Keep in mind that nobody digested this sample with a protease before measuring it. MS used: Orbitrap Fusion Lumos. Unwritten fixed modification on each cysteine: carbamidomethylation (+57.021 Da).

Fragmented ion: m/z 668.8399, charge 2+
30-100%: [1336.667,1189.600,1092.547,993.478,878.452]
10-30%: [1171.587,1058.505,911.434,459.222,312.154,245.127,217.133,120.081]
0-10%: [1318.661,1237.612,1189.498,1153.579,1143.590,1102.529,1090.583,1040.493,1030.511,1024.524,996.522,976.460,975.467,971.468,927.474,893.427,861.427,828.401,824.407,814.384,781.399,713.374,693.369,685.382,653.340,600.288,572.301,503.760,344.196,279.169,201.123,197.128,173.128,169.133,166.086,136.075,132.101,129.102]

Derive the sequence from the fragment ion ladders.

With a charge of 2+, the precursor at m/z 668.8399 amounts to 1335.665 Da as a neutral molecule.

y-ion ladder, read starting at the C-terminus, from H2O plus a proton (19.018):
y1 166.086: +147.068 = F
y2 279.169: +113.083 = L/I
y ion 653.340: +374.171 = a stretch that the mass alone does not identify
y ion 781.399: +128.059 = Q
y ion 878.452: +97.053 = P
y ion 993.478: +115.026 = D
y ion 1092.547: +99.069 = V
y ion 1189.600: +97.053 = P
From the final y ion to the whole peptide (MH+): 147.07 = F

b series, N-terminal end first, starting from the mass of a proton (1.007):
b2 245.127: +244.120 = perhaps F + P, or L/I + M (order unknown)
b3 344.196: +99.069 = V
b4 459.222: +115.026 = D
b ion 971.468: +512.246 = a stretch that the mass alone does not identify
b ion 1058.505: +87.037 = S
b ion 1171.587: +113.082 = L/I
What remains between the final b ion and the whole peptide (MH+, less water)? 147.07 = F

Joining the ladders at b 971.468 and y 653.340: 287.13 = perhaps M + R, or T + W (order unknown)

So far the sequence reads FPVDPQ[287.13 Da]SLF, with masses in place of the unread parts. Any L could be I.

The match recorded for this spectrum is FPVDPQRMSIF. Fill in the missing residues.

287.13 Da is RM, whose residues add up to 287.142.
Total: 1335.665 Da calculated, 1335.665 Da from the precursor.

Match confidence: confident, 99%
Ion assignments: {"y1": 166.086, "y2": 279.169, "y5": 653.340, "y6": 781.399, "y7": 878.452, "y8": 993.478, "y9": 1092.547, "y10": 1189.600, "b2": 245.127, "b3": 344.196, "b4": 459.222, "b8": 971.468, "b9": 1058.505, "b10": 1171.587, "y7-NH3": 861.427, "y8-H2O": 975.467, "y8-NH3": 976.460, "b9-H2O": 1040.493, "b10-H2O": 1153.579, "a2": 217.133, "a9": 1030.511, "a10": 1143.590, "precursor": 1336.667, "internal-PV-CO": 169.133, "internal-SI-CO": 173.128, "internal-PV": 197.128, "internal-SI": 201.123, "internal-PVD": 312.154, "internal-PQRMS": 600.288, "internal-PVDPQR": 693.369, "internal-PQRMSI": 713.374, "imm F": 120.081}